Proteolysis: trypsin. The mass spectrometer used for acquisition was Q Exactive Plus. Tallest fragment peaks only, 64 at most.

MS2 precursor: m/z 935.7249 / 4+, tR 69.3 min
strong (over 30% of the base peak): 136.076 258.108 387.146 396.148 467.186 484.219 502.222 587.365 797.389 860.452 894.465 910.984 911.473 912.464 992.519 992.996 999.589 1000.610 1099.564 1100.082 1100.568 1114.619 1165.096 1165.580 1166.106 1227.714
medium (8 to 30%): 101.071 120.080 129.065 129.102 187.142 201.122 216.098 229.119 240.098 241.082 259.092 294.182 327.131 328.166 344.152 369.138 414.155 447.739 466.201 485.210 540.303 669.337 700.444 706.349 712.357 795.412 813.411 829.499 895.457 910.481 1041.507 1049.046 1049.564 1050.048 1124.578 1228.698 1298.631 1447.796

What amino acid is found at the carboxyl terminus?
K (lysine).

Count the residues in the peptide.
Peptide length = 34 residues.

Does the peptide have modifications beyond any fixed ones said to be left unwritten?
The answer is no.

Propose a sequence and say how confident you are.
QSQSAPLTVEEQIMTIYTGTNGYLDGLEIGQVRK
How sure: almost certain

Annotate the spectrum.
587.365: y5; 294.182: y5²⁺; 700.444: y6; 829.499: y7; 999.589: y9; 1114.619: y10; 1227.714: y11; 1447.796: y13; 860.452: y16²⁺; 910.984: y17²⁺; 992.519: y18²⁺; 1049.046: y19²⁺; 1099.564: y20²⁺; 1165.096: y21²⁺; 216.098: b2; 344.152: b3; 502.222: b5; 712.357: b7; 813.411: b8; 912.464: b9; 1041.507: b10; 1298.631: b12; 129.102: y1-H2O; 327.131: b3-NH3; 414.155: b4-NH3; 484.219: b5-H2O; 795.412: b8-H2O; 894.465: b9-H2O; 895.457: b9-NH3; 101.071: a1; 201.122: int TV; 229.119: int VE; 240.098: int EQ-H2O; 241.082: int EE-H2O; 258.108: int EQ; 259.092: int EE; 540.303: int PLTVE; 136.076: Imm-Y

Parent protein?
ATP synthase subunit alpha, chloroplastic (atpA, P56757), residues 423 to 456.